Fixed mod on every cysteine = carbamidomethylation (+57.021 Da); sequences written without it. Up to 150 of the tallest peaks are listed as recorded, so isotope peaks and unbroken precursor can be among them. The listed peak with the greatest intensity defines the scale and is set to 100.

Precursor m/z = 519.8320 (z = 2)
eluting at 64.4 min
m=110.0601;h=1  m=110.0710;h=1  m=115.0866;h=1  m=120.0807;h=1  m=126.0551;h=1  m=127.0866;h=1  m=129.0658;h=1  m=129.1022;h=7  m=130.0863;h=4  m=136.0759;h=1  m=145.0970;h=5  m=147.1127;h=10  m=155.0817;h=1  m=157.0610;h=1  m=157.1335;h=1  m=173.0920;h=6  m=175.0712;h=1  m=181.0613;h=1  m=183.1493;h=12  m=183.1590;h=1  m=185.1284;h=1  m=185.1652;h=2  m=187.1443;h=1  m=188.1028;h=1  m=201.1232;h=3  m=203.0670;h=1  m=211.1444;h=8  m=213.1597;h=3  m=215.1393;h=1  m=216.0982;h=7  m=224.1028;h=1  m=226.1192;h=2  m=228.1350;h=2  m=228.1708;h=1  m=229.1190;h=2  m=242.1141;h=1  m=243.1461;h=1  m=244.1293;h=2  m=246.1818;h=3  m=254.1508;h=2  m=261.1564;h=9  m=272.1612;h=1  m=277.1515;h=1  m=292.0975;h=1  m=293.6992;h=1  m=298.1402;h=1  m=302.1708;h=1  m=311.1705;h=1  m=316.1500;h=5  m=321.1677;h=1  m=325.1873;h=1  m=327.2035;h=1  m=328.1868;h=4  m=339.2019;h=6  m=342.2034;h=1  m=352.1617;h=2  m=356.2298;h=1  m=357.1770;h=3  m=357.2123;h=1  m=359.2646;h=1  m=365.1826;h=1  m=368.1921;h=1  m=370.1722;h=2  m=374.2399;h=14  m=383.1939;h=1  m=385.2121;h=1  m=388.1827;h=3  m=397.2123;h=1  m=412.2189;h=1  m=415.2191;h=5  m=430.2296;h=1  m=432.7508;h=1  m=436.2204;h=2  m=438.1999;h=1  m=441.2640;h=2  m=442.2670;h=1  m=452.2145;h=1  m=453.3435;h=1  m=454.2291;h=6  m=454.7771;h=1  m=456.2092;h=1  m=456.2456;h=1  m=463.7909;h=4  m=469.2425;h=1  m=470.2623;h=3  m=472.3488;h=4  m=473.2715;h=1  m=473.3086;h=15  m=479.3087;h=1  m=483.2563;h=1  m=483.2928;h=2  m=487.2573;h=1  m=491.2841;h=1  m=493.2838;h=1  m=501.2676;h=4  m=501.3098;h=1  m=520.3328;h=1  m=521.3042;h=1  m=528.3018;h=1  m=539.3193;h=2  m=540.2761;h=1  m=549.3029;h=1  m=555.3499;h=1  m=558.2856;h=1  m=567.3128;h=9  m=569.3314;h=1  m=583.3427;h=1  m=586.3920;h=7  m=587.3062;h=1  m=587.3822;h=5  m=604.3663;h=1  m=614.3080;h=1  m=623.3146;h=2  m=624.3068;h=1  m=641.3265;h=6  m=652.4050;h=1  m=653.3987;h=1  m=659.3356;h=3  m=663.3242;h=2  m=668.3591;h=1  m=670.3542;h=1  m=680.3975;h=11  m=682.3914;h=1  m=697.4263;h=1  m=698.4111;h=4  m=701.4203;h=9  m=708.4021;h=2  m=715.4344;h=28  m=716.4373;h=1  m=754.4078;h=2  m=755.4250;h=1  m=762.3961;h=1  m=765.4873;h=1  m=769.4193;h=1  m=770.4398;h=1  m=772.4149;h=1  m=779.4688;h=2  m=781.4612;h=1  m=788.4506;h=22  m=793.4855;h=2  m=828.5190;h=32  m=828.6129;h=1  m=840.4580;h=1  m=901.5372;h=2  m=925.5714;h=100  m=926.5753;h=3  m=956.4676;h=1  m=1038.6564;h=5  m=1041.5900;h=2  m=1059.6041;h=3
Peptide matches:
1) IPLQDLIVK	99%
PTMs: none
Error: +0.9 ppm
Cleavages seen: 8 of 8
Precursor neutral mass: 1037.649 Da
Residues the ladder does not order: none
Marked peaks:
| m/z | ion |
|---|---|
| 925.5714 | y8 |
| 828.5190 | y7 |
| 715.4344 | y6 |
| 183.1493 | a2 |
| 680.3975 | b6 |
| 147.1127 | y1 |
| 567.3128 | b5 |
| 211.1444 | b2 |
| 129.1022 | y1-H2O |
| 454.2291 | PLQD internal |
| 339.2019 | PLQ internal |
| 587.3822 | y5 |
| 1038.6564 | prec |
| 698.4111 | y6-NH3 |
| 472.3488 | y4 |
| 130.0863 | y1-NH3 |
| 470.2623 | LQDL internal |
| 213.1597 | IV internal |
| 246.1818 | y2 |
| 357.1770 | LQD internal |
| 201.1232 | DL-CO internal |
| 926.5753 | y8 M+1 |
| 229.1190 | DL internal |
| 539.3193 | a5 |
| 185.1652 | IV-CO internal |
| 793.4855 | b7 |
| 359.2646 | y3 |
| 716.4373 | y6 M+1 |
| 652.4050 | a6 |
| 765.4873 | a7 |
| 454.7771 | y8-NH3^2 |
| 228.1708 | y2-H2O |
| 549.3029 | b5-H2O |
| 697.4263 | y6-H2O |
| 342.2034 | DLI internal |

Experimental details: The digesting enzyme was trypsin. These spectra were measured on Orbitrap Exploris 480.